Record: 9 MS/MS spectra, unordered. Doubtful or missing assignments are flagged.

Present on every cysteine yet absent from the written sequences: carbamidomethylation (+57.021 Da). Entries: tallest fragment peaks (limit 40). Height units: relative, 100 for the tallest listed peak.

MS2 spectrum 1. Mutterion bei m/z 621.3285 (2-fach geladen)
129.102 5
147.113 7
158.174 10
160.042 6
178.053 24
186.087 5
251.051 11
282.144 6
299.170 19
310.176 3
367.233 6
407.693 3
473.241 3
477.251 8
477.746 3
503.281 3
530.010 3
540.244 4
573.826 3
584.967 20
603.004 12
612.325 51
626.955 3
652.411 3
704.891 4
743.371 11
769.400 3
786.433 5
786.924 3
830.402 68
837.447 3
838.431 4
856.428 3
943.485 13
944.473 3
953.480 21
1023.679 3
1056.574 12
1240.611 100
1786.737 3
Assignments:
- 129.102: y1-H2O
- 147.113: y1
- 186.087: b2
- 282.144: b3-NH3
- 299.170: b3
- 310.176: y2
- 473.241: y3
- 612.325: p-H2O²⁺
- 743.371: y6
- 830.402: y7
- 943.485: y8
- 1056.574: y9
First choice: QGLISAAQYYK
Certainty: 0.99
Bonds covered: 7 of 10
From protein: E3 ubiquitin-protein ligase ZNF598 (ZNF598, Q86UK7)
Position in protein: 787-797
Species: Homo sapiens

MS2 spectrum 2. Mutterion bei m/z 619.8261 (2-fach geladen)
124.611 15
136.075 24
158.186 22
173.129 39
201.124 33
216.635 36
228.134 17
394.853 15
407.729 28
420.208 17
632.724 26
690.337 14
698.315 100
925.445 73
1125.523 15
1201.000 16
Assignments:
- 173.129: a2
- 201.124: b2
- 228.134: internal IN
- 420.208: y4
- 698.315: y6
- 925.445: y8
First choice: LSINLFMGSEK
Certainty: 0.90
Bonds covered: 4 of 10
From protein: VPS35 endosomal protein-sorting factor-like (VPS35L, Q7Z3J2)
Position in protein: 134-144
Species: Homo sapiens

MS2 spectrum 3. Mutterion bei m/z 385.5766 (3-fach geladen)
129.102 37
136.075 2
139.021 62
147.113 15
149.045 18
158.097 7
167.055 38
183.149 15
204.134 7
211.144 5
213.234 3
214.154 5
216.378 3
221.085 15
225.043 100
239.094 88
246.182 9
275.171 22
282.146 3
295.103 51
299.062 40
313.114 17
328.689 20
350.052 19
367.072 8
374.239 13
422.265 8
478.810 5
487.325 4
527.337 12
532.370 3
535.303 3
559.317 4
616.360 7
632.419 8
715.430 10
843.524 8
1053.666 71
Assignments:
- 129.102: y1-H2O
- 147.113: y1
- 204.134: y2
- 275.171: y3
- 374.239: y4
- 422.265: y8²⁺
- 478.810: y9²⁺
- 487.325: y5
- 527.337: y10²⁺
- 616.360: y6
- 715.430: y7
- 843.524: y8
- 1053.666: y10
First choice: TPIKVELVAGK
Certainty: 0.99
Bonds covered: 10 of 10
From protein: CDGSH iron-sulfur domain-containing protein 3, mitochondrial (CISD3, P0C7P0)
Position in protein: 45-55
Species: Homo sapiens

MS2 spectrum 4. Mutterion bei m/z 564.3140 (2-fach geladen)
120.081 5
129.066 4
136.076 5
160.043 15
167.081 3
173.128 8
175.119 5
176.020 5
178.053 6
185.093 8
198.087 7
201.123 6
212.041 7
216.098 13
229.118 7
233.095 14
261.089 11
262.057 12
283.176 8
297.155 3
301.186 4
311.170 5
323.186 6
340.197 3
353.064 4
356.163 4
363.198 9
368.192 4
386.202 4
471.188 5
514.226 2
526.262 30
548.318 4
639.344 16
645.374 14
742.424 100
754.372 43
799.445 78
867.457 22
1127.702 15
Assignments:
- 129.066: b2
- 136.076: Imm-Y
- 173.128: internal SL-CO
- 175.119: y1
- 198.087: b3-H2O
- 201.123: internal SL
- 216.098: b3
- 311.170: b4-H2O
- 323.186: y5²⁺
- 363.198: y6-NH3²⁺
- 368.192: b5-H2O
- 386.202: b5
- 548.318: y4
- 645.374: y5
- 742.424: y6
- 799.445: y7
First choice: GASLGPPPYLR
Certainty: 0.99
Bonds covered: 7 of 10
From protein: Autism susceptibility gene 2 protein (AUTS2, Q8WXX7)
Position in protein: 511-521
Species: Homo sapiens

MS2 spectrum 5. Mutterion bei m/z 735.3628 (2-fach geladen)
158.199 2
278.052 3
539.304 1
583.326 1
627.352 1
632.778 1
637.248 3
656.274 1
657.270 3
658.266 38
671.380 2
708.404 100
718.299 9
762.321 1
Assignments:
- 708.404: y7-H2O
First choice: MDRPDEGPPAKTR
Certainty: 0.60

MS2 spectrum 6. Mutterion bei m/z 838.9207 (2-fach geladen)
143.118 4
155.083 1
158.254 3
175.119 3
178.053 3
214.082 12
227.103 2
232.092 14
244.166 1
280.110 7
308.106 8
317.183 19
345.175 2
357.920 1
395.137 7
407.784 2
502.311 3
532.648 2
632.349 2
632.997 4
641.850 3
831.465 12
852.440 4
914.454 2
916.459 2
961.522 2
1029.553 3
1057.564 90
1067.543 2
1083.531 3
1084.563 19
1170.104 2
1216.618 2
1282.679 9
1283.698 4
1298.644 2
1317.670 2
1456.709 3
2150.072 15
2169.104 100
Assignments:
- 280.110: a2
- 308.106: b2
- 395.137: b3
- 641.850: y12²⁺
- 916.459: y8
- 1029.553: y9
- 1282.679: y12
First choice: CFSPGVIEVQEVQGK
Certainty: 0.90
Bonds covered: 4 of 14
From protein: DNA-directed RNA polymerases I and III subunit RPAC1 (POLR1C, O15160)
Position in protein: 256-270
Species: Homo sapiens

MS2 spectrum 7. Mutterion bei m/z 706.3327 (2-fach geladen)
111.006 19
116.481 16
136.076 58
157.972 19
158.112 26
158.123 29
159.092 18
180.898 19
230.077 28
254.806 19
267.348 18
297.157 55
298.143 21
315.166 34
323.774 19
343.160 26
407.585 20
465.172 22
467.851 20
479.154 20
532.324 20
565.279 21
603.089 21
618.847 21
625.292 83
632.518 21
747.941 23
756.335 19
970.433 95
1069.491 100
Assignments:
- 136.076: Imm-Y
- 159.092: Imm-W
- 230.077: b3
- 315.166: a4
- 343.160: b4
- 625.292: y4
- 756.335: y5
- 970.433: y7
- 1069.491: y8
First choice: GDGLVDVMWEYK
Certainty: 0.90
Bonds covered: 5 of 11
From protein: CD2 antigen cytoplasmic tail-binding protein 2 (CD2BP2, O95400)
Position in protein: 275-286
Species: Homo sapiens

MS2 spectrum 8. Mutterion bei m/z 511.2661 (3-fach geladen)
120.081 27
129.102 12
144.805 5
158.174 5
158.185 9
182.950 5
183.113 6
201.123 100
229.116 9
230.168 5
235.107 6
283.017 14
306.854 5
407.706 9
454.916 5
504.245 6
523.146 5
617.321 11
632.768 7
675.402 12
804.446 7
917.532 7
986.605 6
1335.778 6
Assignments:
- 129.102: y1-H2O
- 201.123: a2
- 229.116: b2
- 675.402: y6
- 804.446: y7
- 917.532: y8
First choice: DLEEQIETELGKK
Certainty: 0.90
Bonds covered: 4 of 12
From protein: Coiled-coil domain-containing protein 22 (CCDC22, O60826)
Position in protein: 586-598
Species: Homo sapiens

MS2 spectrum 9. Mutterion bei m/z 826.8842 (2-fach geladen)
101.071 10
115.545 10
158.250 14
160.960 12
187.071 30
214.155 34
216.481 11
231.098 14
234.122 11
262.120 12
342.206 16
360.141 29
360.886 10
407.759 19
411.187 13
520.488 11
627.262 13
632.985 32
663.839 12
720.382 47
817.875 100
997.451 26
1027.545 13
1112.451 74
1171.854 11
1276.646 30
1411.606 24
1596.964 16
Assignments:
- 101.071: a1
- 187.071: internal GE
- 214.155: a2
- 411.187: b4-NH3
- 627.262: y4
- 817.875: p-H2O²⁺
- 997.451: y7
- 1112.451: y8
- 1411.606: y11
First choice: QIGEIDEQIECYR
Certainty: 0.90
Bonds covered: 4 of 12
From protein: Zinc finger protein 830 (ZNF830, Q96NB3)
Position in protein: 304-316
Species: Homo sapiens

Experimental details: The sample was prepared from Homo sapiens. Decoy RNA oligonucleotides made of tandem repeats of a splicing factor binding motif were designed to bind and inhibit RBFOX1/2, PTBP1 and SRSF1. Biotinylated decoys or a scrambled control oligonucleotide were used to pull down proteins from HEK293 nuclear extracts, in triplicate, and the bound proteins were identified by label-free proteomics. The protein sample was treated with trypsin for digestion. MS/MS acquired on Q Exactive. The peak lists were processed by MaxQuant, which moves fragments of known charge to their 1+ m/z.